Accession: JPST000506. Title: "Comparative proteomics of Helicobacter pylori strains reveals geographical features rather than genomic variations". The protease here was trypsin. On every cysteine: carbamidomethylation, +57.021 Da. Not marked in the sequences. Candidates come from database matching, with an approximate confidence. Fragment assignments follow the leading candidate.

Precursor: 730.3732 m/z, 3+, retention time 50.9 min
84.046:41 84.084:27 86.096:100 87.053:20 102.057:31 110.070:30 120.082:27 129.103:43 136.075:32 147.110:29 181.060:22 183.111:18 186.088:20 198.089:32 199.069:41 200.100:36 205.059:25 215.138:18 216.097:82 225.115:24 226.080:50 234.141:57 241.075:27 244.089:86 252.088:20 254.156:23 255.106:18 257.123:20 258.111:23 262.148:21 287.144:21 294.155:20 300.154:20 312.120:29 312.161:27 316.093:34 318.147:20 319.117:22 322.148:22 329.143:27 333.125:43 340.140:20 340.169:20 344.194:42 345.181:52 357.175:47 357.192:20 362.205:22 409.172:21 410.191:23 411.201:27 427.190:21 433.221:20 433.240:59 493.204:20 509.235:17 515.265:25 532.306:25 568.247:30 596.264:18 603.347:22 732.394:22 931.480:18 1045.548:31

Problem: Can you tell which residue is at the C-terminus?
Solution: K, lysine.

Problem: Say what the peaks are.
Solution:
imm E-H2O	84.046
imm K-NH3	84.084
imm L/I	86.096
a1	87.053
imm E	102.057
y1-H2O	129.103
y1	147.110
internal QG	186.088
internal AQ	200.100
a2	216.097
b2-H2O	226.080
y2	234.141
b2	244.089
internal ANA	257.123
internal QE	258.111
internal EAV	300.154
internal GM[Oxidation]I	318.147
internal AQE	329.143
internal QGM[Oxidation]	333.125
b3-NH3	340.140
y3-H2O	344.194
y3-NH3	345.181
b3	357.175
y3	362.205
b4-NH3	427.190
y4	433.240
b5	515.265
y5	532.306
y6	603.347
y7	732.394
y9	931.480
y10	1045.548

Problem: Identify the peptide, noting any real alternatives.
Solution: NEISAIQGM[Oxidation]IANAQEAVAQSK
Match confidence: high

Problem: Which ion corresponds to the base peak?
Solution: m/z 86.096 corresponds to imm L/I, i.e. the immonium ion of leucine or isoleucine.